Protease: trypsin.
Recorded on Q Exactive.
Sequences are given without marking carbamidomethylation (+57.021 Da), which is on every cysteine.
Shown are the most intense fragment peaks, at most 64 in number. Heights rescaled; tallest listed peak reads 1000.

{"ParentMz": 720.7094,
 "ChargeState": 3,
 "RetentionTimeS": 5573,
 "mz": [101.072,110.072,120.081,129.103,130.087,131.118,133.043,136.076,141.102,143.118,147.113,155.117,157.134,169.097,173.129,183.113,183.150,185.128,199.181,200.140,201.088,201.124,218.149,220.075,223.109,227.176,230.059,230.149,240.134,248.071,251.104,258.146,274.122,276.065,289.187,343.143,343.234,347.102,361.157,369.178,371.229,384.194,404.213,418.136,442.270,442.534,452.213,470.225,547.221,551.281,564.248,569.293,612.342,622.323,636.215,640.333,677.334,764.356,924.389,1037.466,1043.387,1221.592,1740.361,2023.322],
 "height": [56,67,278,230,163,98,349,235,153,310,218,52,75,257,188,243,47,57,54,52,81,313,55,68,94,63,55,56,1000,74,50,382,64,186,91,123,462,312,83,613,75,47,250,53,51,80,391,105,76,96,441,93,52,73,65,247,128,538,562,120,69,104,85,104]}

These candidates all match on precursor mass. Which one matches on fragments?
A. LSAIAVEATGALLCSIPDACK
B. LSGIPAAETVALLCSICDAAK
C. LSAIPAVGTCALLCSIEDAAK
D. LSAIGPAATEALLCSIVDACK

B: LSGIPAAETVALLCSICDAAK. b and y ions that find a matching peak: 2 for A, 13 for B, 5 for C and 3 for D.

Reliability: 0.99
Labelled peaks:
- 240.134: b3-H2O
- 369.178: int PAAE
- 924.389: y8
- 764.356: y7
- 343.234: a4
- 564.248: y5
- 258.146: b3
- 133.043: imm(C(cam))
- 201.124: b2
- 347.102: int CDA
- 169.097: int PA
- 404.213: y4
- 183.113: b2-H2O
- 129.103: y1-H2O
- 147.113: y1
- 173.129: a2
- 276.065: int CD
- 130.087: y1-NH3
- 141.102: int PA-CO
- 677.334: y6
- 343.143: int LCS-H2O
- 1037.466: y9
- 470.225: int PAAET
- 1221.592: y11
- 569.293: int PAAETV
- 289.187: y3
- 361.157: int LCS
- 201.088: int AE
- 547.221: y5-NH3
- 157.134: int AL-CO
- 371.229: b4
- 248.071: int CS
- 220.075: int CS-CO
- 274.122: int LC
- 227.176: int LL
- 185.128: int AL
- 230.149: a3
- 218.149: y2
- 230.059: int CS-H2O
- 199.181: int LL-CO
- 418.136: int CDAA
- 200.140: y2-H2O